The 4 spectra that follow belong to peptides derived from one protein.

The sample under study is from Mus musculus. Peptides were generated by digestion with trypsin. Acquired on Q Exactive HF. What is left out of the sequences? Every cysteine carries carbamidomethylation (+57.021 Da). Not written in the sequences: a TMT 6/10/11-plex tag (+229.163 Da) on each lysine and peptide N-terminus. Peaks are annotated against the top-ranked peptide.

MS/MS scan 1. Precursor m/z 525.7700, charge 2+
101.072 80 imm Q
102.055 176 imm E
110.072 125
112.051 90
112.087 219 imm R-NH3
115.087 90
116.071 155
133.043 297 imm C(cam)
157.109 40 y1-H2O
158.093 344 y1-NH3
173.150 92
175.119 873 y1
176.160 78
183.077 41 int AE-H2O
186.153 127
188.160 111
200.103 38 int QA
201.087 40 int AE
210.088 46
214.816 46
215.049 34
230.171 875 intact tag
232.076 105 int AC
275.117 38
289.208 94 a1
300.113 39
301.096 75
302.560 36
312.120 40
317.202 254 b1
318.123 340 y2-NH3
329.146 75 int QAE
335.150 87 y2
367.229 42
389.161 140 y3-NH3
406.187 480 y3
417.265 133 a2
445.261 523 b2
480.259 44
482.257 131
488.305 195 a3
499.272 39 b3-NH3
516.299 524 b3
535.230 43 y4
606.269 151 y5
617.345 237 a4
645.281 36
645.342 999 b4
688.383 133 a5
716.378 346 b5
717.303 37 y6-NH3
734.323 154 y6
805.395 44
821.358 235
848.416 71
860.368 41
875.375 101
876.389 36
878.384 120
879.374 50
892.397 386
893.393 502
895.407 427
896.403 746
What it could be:
1) SQAEACR 0.90

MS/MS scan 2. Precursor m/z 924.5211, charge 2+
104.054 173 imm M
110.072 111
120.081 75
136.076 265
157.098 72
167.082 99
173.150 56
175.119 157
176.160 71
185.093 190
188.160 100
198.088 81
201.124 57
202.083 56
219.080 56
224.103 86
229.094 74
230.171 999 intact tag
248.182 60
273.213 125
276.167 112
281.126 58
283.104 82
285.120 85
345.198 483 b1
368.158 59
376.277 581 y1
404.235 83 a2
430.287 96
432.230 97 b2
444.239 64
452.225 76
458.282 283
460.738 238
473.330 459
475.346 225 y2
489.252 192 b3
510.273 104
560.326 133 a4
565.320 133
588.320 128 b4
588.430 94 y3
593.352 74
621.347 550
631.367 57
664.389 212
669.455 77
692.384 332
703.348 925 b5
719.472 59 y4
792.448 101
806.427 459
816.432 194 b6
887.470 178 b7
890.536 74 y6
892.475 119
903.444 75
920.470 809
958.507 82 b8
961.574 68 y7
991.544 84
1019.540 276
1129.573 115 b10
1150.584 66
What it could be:
1) DSGVDIAAGNMLVK 0.99

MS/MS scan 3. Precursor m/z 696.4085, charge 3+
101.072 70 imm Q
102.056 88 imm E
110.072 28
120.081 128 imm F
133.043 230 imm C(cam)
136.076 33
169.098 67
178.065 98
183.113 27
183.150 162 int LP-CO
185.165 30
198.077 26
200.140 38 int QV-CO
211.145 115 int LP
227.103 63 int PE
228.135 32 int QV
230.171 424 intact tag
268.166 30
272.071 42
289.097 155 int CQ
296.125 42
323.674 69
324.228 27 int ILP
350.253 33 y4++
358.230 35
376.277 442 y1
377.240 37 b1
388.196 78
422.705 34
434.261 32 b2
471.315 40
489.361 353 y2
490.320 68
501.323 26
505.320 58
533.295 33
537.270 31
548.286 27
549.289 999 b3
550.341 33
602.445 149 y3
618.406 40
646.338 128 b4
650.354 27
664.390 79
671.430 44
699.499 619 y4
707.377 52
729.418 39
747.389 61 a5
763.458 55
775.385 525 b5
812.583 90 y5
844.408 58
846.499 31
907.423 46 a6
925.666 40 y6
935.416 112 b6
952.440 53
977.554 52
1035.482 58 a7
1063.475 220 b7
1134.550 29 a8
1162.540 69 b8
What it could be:
1) FGDPECQVILPLLK 0.99
Apparently also in the isolation window: ITGYVVDFLTEENK, charge 3, m/z 696.06; its peaks: 490.320 = y2, 501.323 = b3, 664.390 = b4, 763.458 = b5, 977.554 = b7

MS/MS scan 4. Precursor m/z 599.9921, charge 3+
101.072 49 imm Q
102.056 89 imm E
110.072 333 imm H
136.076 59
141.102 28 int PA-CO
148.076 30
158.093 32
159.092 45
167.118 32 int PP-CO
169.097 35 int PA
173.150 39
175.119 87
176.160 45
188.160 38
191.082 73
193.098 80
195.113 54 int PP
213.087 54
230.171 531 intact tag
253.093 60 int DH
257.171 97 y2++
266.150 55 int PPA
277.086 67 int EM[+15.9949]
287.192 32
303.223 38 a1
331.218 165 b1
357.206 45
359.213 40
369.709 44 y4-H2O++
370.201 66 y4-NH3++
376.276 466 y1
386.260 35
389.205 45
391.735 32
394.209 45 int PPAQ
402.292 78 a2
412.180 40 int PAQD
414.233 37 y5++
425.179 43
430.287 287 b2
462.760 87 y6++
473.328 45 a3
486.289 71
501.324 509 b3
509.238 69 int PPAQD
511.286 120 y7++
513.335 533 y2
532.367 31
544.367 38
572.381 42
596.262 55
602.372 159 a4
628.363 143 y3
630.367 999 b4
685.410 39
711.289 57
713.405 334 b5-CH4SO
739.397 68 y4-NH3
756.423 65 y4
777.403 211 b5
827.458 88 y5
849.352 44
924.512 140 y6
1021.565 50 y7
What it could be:
1) TVAEM[+15.9949]PPAQDHK 0.99

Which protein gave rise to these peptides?
Trifunctional purine biosynthetic protein adenosine-3 (Gart, Q64737).

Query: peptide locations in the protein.
SQAEACR (163-169), TVAEMPPAQDHK (208-219), FGDPECQVILPLLK (293-306), DSGVDIAAGNMLVK (439-452).

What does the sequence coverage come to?
5% of the sequence (47 out of 1010 residues).